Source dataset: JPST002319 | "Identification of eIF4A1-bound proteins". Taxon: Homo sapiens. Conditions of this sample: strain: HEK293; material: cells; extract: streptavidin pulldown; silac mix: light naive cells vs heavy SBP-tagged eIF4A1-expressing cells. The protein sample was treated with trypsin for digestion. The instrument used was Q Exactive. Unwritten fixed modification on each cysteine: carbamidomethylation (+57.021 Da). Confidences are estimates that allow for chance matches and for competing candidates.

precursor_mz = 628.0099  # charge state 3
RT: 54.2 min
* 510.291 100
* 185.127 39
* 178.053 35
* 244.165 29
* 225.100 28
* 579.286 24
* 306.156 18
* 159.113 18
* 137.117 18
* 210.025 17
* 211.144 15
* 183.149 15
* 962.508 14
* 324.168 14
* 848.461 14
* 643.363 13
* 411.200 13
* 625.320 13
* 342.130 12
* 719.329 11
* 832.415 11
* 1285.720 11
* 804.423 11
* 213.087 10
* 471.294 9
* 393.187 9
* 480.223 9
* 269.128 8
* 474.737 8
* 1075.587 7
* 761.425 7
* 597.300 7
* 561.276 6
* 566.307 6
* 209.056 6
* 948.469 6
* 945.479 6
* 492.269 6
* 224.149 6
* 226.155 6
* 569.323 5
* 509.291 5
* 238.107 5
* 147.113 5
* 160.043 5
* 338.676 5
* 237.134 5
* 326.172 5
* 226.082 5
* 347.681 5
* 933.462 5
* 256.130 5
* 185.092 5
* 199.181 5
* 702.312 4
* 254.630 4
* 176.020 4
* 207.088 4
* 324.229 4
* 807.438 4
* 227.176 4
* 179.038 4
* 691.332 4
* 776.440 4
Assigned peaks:
- 159.113: a2
- 183.149: int PL-CO
- 185.092: int DP-CO
- 185.127: y1
- 199.181: int LL-CO
- 207.088: int HS-H2O
- 211.144: int PL
- 213.087: int DP
- 224.149: int SK(+8.01)
- 225.100: int HS
- 227.176: int LL
- 237.134: int VH
- 306.156: b3-H2O
- 324.168: b3
- 324.229: int PLL
- 326.172: int DPI
- 338.676: b7-H2O++
- 347.681: b7++
- 393.187: b4-H2O
- 411.200: b4
- 480.223: b5-H2O
- 510.291: y4
- 579.286: b6-H2O
- 597.300: b6
- 625.320: y5
- 643.363: y11++
- 761.425: y6
- 807.438: b8
- 848.461: y7
- 945.479: y8-NH3
- 962.508: y8
- 1075.587: y9
- 1285.720: y11
Top candidate: SVHSSVPLLNSK(+8.01)DPIDR(+10.01)
ID confidence: 99%
Next best: -
Modifications: a heavy SILAC label on K12 and a heavy SILAC label on R17; Chemical formula: C68[13C]12H134N18[15N]6O27; Calculated mass: 1881.0075 Da; Precursor error: +0.2 ppm; Matched intensity: 63%; Cleavages seen: 11 of 16; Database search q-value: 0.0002; Source protein: Acetyl-CoA carboxylase 1 (ACACA, Q13085); Protein's organism: Homo sapiens; Order taken from the database: S1-H3, S5-V6, P14-D16